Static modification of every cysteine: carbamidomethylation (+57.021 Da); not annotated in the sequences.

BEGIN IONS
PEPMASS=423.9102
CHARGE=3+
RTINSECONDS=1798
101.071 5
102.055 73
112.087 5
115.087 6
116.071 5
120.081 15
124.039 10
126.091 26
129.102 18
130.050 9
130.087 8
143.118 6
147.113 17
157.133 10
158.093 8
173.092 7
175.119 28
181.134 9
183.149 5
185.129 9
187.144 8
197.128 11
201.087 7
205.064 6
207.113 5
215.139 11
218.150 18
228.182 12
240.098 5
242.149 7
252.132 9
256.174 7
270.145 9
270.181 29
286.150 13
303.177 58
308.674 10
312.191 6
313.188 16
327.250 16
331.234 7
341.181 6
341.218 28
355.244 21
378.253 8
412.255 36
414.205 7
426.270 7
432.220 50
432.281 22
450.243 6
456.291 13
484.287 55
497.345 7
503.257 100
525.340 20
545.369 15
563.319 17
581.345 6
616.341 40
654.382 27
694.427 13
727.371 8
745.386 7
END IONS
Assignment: VK[Acetyl]AALELAEQR
Match probability: 60%
Also possible: [Acetyl]-VKAALELAEQR, 25%
Positional isomers that this scan does not fully resolve.
Labelled peaks (best match): imm Q 101.071, imm E 102.055, imm R-NH3 112.087, imm K(ac)-NH3 126.091, imm K(ac) 143.118, int AL-CO 157.133, y1-NH3 158.093, int AE-CO 173.092, y1 175.119, int AL 185.129, int AE 201.087, int K[Acetyl]A 242.149, y4²⁺ 252.132, b2 270.181, y2-NH3 286.150, y2 303.177, y5²⁺ 308.674, int K[Acetyl]AA 313.188, b3 341.218, b4 412.255, y3-H2O 414.205, int K[Acetyl]AAL 426.270, y3 432.220, a5 497.345, y4 503.257, b5 525.340, y5 616.341, b6 654.382, y6-H2O 727.371, y6 745.386

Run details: Recorded for this sample: method: data-dependent acquisition. Digestion enzyme: trypsin. The fragmentation method was HCD.